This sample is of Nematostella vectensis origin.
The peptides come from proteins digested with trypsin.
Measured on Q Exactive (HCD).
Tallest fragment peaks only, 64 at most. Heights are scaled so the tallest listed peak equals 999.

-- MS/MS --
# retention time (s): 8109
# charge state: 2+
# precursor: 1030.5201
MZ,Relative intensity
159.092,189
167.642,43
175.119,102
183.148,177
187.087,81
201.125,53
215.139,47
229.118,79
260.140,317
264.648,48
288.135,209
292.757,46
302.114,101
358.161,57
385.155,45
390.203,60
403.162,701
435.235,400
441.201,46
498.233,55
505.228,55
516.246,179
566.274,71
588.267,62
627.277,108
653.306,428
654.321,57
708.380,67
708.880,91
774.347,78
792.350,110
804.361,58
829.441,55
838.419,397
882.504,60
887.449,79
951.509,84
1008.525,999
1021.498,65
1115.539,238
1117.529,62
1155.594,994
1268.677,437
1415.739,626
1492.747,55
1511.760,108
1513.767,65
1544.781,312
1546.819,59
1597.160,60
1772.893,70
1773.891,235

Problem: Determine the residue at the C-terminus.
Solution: R (arginine).

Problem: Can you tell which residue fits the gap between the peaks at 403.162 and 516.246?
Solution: Measured gap 113.084 versus residue mass 113.084: a match to leucine or isoleucine (L/I).

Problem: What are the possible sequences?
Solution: TWDLEFLFGIK[Carbamidomethyl]SMPYR (highly likely, 90%)

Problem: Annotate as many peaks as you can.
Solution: y1 (175.119); y3 (435.235); y4 (566.274); y5 (653.306); y6 (838.419); y7 (951.509); y8 (1008.525); y9 (1155.594); y10 (1268.677); y11 (1415.739); y11++ (708.380); y12 (1544.781); y13++ (829.441); y14 (1772.893); b2 (288.135); b3 (403.162); b4 (516.246); b6 (792.350); b3-H2O (385.155); b4-H2O (498.233); b5-H2O (627.277); b6-H2O (774.347); a2 (260.140); parent-H2O++ (1021.498); DL-CO internal (201.125); DL internal (229.118); WD internal (302.114); DLE internal (358.161); LEF internal (390.203); DLEF internal (505.228); imm. W (159.092); y11++ iso1 (708.880)

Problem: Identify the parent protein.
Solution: Vitellogenin (NEMVEDRAFT_v1g205229, A7S177), residues 1193 to 1208.